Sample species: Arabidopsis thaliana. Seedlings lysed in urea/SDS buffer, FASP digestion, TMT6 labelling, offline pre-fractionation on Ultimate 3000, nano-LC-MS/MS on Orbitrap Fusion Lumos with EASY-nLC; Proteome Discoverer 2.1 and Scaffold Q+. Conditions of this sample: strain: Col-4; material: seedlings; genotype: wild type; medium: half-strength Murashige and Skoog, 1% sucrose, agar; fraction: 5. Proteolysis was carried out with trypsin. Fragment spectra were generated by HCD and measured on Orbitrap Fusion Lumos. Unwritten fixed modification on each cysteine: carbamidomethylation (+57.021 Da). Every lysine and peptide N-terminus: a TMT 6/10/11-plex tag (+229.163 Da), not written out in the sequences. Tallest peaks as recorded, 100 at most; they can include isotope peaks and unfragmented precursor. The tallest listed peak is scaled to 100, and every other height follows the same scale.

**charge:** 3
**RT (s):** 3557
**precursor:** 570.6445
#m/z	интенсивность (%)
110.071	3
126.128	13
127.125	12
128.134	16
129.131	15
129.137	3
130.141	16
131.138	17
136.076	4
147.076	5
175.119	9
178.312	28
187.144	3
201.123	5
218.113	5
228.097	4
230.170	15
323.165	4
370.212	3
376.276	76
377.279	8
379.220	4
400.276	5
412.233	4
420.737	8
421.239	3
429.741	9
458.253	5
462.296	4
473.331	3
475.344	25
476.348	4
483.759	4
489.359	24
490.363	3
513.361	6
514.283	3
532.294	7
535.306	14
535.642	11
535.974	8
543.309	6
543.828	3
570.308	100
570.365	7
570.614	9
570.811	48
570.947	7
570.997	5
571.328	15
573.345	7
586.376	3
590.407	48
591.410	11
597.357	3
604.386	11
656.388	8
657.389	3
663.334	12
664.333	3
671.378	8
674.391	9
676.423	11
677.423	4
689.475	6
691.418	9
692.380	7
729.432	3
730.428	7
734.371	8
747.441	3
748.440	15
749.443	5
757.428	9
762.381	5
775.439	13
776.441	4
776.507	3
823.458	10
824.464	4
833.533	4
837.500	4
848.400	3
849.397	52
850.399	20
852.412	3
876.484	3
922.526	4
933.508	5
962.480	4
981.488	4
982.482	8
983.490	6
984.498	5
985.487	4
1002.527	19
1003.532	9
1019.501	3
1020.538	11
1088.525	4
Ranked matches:
  NTSMADLGSEVK	99%
PTMs: only the fixed ones
Elemental formula: C66[13C]8H126N16[15N]2O25S
Monoisotopic mass: 1708.9071 Da
Mass error: +2.7 ppm
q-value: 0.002
Protein: E3 ubiquitin-protein ligase RHF2A (RHF2A, Q9ZT42)
Position in protein: 292-303
Neutral mass: 1708.912 Da
Order taken from the database: N1-S3
Assignments: 126.128 -> tag reporter; 127.125 -> tag reporter; 128.134 -> tag reporter; 129.131 -> tag reporter; 129.137 -> tag reporter; 130.141 -> tag reporter; 131.138 -> tag reporter; 230.170 -> intact tag; 376.276 -> y1+; 377.279 -> y1+ 13C; 475.344 -> y2+; 476.348 -> y2+ 13C; 514.283 -> b3-H2O+; 532.294 -> b3+; 586.376 -> y3-H2O+; 604.386 -> y3+; 663.334 -> b4+; 664.333 -> b4+ 13C; 674.391 -> y4-NH3+; 691.418 -> y4+; 730.428 -> y5-H2O+; 734.371 -> b5+; 748.440 -> y5+; 749.443 -> y5+ 13C; 849.397 -> b6+; 850.399 -> b6+ 13C; 962.480 -> b7+; 1019.501 -> b8+; 1088.525 -> b9-H2O+
Probably mixed in: ITETTTGSVTLK, charge 3, m/z 570.34; its peaks: 489.359 -> y2+; 573.345 -> b3+; 590.407 -> y3+; 689.475 -> y4+; 775.439 -> b5+; 776.507 -> y5+; 833.533 -> y6+; 876.484 -> b6+; 933.508 -> b7+; 1020.538 -> b8+